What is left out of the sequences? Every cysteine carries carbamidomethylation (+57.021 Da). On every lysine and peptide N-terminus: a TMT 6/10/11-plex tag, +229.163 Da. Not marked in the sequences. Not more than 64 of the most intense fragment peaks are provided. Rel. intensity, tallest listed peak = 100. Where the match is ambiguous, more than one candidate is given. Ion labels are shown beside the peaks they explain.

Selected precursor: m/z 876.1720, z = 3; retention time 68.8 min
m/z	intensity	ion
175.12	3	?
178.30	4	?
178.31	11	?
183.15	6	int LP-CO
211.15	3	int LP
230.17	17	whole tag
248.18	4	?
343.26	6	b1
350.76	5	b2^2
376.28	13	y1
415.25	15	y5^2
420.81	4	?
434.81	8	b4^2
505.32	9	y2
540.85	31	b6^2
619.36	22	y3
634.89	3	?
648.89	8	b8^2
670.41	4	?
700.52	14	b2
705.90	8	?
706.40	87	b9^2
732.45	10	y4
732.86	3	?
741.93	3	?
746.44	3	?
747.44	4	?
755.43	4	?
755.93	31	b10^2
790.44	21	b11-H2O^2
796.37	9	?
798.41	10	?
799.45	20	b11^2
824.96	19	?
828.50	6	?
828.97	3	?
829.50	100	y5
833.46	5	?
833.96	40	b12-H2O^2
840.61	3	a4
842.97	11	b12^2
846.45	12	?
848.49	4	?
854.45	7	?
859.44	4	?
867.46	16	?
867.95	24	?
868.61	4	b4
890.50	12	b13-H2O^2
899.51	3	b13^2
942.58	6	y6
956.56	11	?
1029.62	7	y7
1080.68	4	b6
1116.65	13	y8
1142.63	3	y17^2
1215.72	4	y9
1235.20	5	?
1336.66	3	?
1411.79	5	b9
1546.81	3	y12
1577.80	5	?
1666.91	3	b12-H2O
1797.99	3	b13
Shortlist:
#1 IKPAPDSEDVSSLPLNEK (confidence 99%)
Mods: only the fixed ones; Precursor error: +4.1 ppm; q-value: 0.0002; Measured neutral mass: 2625.494 Da; Residues the ladder does not order: P3-A4, P5-D6, S7-E8

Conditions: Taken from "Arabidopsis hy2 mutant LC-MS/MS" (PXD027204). In terms of species, the sample is from Arabidopsis thaliana. Sample details: strain: Col-4; material: seedlings; genotype: wild type; medium: half-strength Murashige and Skoog, 1% sucrose, agar; fraction: 5. The peptides result from digestion with trypsin. The spectra come from Orbitrap Fusion Lumos, and fragmentation was by HCD.